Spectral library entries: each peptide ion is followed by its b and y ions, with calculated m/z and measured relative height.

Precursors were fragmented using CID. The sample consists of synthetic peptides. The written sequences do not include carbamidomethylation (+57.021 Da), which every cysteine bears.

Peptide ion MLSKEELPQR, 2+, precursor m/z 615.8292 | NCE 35
175.119 | 8 y1+
245.132 | 15 b2+
295.154 | 3 b5++
303.178 | 4 y2+
332.164 | 11 b3+
386.203 | 7 y6++
400.230 | 91 y3+
416.218 | 7 b7++
460.259 | 22 b4+
493.767 | 28 y8++
513.314 | 63 y4+
528.773 | 19 b9++
550.309 | 38 y9++
589.301 | 100 b5+
642.357 | 58 y5+
718.344 | 17 b6+
771.400 | 72 y6+
831.428 | 22 b7+
899.495 | 9 y7+
928.481 | 6 b8+
986.527 | 32 y8+
1056.539 | 1 b9+

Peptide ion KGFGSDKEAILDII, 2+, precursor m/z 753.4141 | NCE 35
245.186 | 1 y2+
333.192 | 1 b3+
360.213 | 1 y3+
390.214 | 1 b4+
425.209 | 1 b8++
460.727 | 1 b9++
473.297 | 1 y4+
477.246 | 1 b5+
515.295 | 1 y9++
517.269 | 7 b10++
558.811 | 1 y10++
573.811 | 25 b11++
586.381 | 2 y5+
592.273 | 6 b6+
631.325 | 77 b12++
657.418 | 3 y6+
660.856 | 1 y12++
687.867 | 100 b13++
689.367 | 3 y13++
720.367 | 4 b7+
786.461 | 1 y7+
849.410 | 4 b8+
914.556 | 2 y8+
920.447 | 6 b9+
1029.583 | 1 y9+
1033.531 | 17 b10+
1116.615 | 1 y10+
1146.615 | 9 b11+
1173.636 | 1 y11+
1261.642 | 6 b12+
1320.705 | 1 y12+
1374.726 | 1 b13+
1377.726 | 3 y13+

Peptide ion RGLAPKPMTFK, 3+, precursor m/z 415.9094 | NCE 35
147.113 | 3 y1+
164.111 | 1 b3++
198.118 | 1 y3++
199.629 | 1 b4++
214.130 | 1 b2+
248.156 | 1 b5++
263.638 | 1 y4++
294.181 | 2 y2+
312.165 | 54 y5++
312.203 | 54 b6++
327.214 | 5 b3+
360.729 | 4 b7++
376.212 | 1 y6++
395.229 | 7 y3+
398.251 | 84 b4+
424.739 | 3 y7++
426.250 | 1 b8++
460.257 | 1 y8++
476.773 | 6 b9++
495.304 | 11 b5+
526.269 | 6 y4+
545.310 | 1 y10++
550.308 | 11 b10++
623.322 | 100 y5+
623.399 | 100 b6+
720.452 | 1 b7+
751.417 | 1 y6+
848.470 | 1 y7+
851.492 | 1 b8+
919.507 | 1 y8+
1032.591 | 1 y9+
1099.608 | 1 b10+

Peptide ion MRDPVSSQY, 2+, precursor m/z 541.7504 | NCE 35
182.081 | 21 y1+
288.149 | 12 b2+
300.152 | 1 b5++
310.140 | 18 y2+
343.668 | 4 b6++
387.184 | 5 b7++
397.172 | 22 y3+
403.176 | 11 b3+
451.213 | 100 b8++
476.230 | 1 y8++
484.204 | 44 y4+
500.229 | 2 b4+
583.272 | 1 y5+
599.297 | 96 b5+
680.325 | 9 y6+
686.329 | 49 b6+
773.361 | 33 b7+
795.352 | 17 y7+
901.420 | 72 b8+
951.453 | 1 y8+

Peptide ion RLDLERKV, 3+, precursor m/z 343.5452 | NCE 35
118.086 | 1 y1+
135.600 | 1 b2++
193.113 | 2 b3++
246.181 | 1 y2+
249.655 | 1 b4++
266.166 | 1 y4++
380.222 | 1 y6++
385.219 | 100 b3+
392.227 | 7 b6++
402.282 | 13 y3+
436.764 | 1 y7++
498.303 | 7 b4+
531.325 | 11 y4+
627.346 | 9 b5+
644.409 | 1 y5+
759.436 | 1 y6+
783.447 | 1 b6+
872.520 | 1 y7+
911.542 | 1 b7+